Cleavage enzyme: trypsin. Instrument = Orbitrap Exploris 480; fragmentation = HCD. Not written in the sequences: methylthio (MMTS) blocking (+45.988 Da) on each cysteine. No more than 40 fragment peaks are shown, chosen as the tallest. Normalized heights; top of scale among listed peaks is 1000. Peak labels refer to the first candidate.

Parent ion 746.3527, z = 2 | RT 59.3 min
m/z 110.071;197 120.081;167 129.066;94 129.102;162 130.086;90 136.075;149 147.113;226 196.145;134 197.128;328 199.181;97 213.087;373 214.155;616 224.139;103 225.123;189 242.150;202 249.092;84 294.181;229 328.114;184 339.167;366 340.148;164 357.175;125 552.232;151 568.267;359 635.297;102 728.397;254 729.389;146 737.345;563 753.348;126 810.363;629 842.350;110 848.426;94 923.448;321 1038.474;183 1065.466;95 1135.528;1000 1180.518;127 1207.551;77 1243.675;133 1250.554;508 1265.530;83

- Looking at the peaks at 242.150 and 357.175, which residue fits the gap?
  A residue mass of 115.027, that of aspartate (D), matches the observed gap of 115.025.

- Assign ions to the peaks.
  147.113: y1; 294.181: y2; 753.348: y6; 810.363: y7; 923.448: y8; 1038.474: y9; 1135.528: y10; 568.267: y10++; 1250.554: y11; 242.150: b2; 357.175: b3; 129.102: y1-H2O; 130.086: y1-NH3; 224.139: b2-H2O; 225.123: b2-NH3; 339.167: b3-H2O; 340.148: b3-NH3; 552.232: b5-NH3; 1180.518: b11-H2O; 214.155: a2; 737.345: parent-H2O++; 213.087: internal-DP; 328.114: internal-DPD; 120.081: imm(F)

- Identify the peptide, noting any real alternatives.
  QIDPDLGSQEDFK
Confidence in the match: 0.99